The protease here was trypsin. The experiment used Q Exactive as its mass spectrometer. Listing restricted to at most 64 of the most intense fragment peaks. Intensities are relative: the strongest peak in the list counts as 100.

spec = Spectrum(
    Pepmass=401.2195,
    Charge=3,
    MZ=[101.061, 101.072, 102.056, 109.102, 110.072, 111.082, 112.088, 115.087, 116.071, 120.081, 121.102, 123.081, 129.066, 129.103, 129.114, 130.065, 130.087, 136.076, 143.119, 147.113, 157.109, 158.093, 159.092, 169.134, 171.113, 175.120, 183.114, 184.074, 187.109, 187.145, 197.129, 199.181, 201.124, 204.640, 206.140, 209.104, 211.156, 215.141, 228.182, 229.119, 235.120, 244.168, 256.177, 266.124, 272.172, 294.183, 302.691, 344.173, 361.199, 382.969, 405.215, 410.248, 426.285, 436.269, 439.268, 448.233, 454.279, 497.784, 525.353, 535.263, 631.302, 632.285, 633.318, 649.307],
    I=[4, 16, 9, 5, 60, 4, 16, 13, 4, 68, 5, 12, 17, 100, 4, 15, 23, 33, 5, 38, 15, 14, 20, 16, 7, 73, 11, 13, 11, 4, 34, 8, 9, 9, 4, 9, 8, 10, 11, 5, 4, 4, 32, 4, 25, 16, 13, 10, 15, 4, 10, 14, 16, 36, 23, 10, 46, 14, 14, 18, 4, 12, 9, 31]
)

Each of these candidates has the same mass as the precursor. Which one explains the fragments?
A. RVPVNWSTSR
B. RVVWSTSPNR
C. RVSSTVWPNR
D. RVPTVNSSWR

Pick D, RVPTVNSSWR. Series b and y, matched ions: 2 for A, 2 for B, 2 for C and 7 for D.

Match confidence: very high
Ion assignments: immonium R-NH3 (112.088); b2-NH3++ (120.081); a1+ (129.114); y1-H2O+ (157.109); y1-NH3+ (158.093); immonium W (159.092); y1+ (175.120); a2+ (228.182); b2+ (256.177); y2-NH3+ (344.173); y2+ (361.199); a4+ (426.285); b4-H2O+ (436.269); y3+ (448.233); b4+ (454.279); y4+ (535.263); y5-H2O+ (631.302); y5-NH3+ (632.285); y5+ (649.307)